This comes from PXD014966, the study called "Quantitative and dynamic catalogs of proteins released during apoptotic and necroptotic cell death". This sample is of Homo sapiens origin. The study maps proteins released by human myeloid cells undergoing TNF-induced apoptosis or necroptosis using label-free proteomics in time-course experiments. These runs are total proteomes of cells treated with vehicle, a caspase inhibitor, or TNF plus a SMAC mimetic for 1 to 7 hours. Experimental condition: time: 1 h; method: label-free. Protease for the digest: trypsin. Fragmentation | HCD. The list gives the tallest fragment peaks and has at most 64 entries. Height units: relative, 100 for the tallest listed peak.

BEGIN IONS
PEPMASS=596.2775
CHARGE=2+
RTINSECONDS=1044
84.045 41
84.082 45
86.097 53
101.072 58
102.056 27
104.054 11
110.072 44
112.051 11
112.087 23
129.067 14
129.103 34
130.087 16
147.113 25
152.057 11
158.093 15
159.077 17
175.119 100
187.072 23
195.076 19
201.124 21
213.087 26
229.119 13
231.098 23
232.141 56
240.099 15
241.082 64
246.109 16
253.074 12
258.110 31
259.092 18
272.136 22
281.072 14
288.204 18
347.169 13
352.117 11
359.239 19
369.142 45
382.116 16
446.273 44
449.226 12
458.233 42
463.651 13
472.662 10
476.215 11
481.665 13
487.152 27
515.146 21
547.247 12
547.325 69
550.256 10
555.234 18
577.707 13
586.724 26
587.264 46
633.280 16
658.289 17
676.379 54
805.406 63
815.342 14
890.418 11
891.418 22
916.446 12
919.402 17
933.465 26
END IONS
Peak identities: 175.12 is y1, 288.20 is y2, 359.24 is y3, 446.27 is y4, 547.33 is y5, 805.41 is y7, 933.47 is y8, 259.09 is b2, 158.09 is y1-NH3, 916.45 is y8-NH3, 458.23 is y8-H2O 2+, 241.08 is b2-H2O, 369.14 is b3-H2O, 102.06 is a1, 231.10 is a2, 159.08 is internal-SA, 240.10 is internal-EQ-H2O, 258.11 is internal-EQ, 84.05 is immonium E-H2O, 86.10 is immonium L/I, 101.07 is immonium Q, 112.09 is immonium R-NH3
ID: EEQEETSAIR [near certain, 99%]
Modifications: none
Chemical formula: C47H78N14O22
From protein: Protein transport protein Sec24D (SEC24D, O94855)
Position in protein: 475-484
Organism: Homo sapiens
Stretches of unproven order: none